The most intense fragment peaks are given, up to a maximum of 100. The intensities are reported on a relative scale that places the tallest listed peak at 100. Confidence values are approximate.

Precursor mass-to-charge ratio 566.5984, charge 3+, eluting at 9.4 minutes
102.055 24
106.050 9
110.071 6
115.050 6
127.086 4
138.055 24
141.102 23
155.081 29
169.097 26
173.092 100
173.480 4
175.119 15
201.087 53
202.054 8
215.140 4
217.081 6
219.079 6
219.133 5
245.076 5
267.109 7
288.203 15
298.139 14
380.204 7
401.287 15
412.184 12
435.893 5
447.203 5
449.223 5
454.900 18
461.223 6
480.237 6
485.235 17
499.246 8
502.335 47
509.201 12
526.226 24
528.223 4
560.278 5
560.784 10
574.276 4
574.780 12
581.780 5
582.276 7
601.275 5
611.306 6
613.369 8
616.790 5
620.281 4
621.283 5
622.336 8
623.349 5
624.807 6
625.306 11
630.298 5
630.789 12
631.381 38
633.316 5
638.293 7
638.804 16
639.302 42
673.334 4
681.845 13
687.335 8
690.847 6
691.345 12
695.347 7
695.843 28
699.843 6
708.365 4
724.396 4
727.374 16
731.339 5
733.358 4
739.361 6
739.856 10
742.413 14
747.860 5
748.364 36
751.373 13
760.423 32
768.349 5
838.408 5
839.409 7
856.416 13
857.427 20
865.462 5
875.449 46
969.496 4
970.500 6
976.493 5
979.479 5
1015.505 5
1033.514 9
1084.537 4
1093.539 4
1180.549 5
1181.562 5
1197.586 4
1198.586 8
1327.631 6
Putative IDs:
1. AM[Oxidation]K[GG]GM[Oxidation]GTDEETLIR [confident, 99%]
PTMs: oxidation on M2, a diglycine remnant of ubiquitin on K3 and oxidation on M5 | Calculated monoisotopic mass: 1696.7760 Da | Error: -1.6 ppm | Explained intensity: 30% | Backbone bonds with an ion: 12 of 13 | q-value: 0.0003 | Source protein: Annexin A13 (Anxa13, Q99JG3) | Position in protein: 258-271 | Protein's organism: Mus musculus
Marked peaks: 102.055 is imm(E); 155.081 is b2-CH4SO; 175.119 is y1; 219.079 is b2; 288.203 is y2; 401.287 is y3; 447.203 is int M[Oxidation]K[GG]G; 461.223 is b3; 480.237 is y8-NH3(2+); 502.335 is y4; 581.780 is y10-H2O(2+); 601.275 is b5-CH4SO; 613.369 is y5-H2O; 631.381 is y5; 742.413 is y6-H2O; 760.423 is y6; 857.427 is y7-H2O; 875.449 is y7; 976.493 is y8; 1015.505 is y9-H2O; 1033.514 is y9; 1180.549 is y10; 1181.562 is y10 13C

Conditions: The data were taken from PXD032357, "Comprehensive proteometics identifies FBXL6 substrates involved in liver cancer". The sample derives from Mus musculus. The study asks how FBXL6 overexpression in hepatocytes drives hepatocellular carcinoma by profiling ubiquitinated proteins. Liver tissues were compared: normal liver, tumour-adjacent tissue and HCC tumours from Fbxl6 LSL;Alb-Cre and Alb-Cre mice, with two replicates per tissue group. The proteins had been digested by trypsin. The spectra come from Orbitrap Fusion, and fragmentation was by HCD.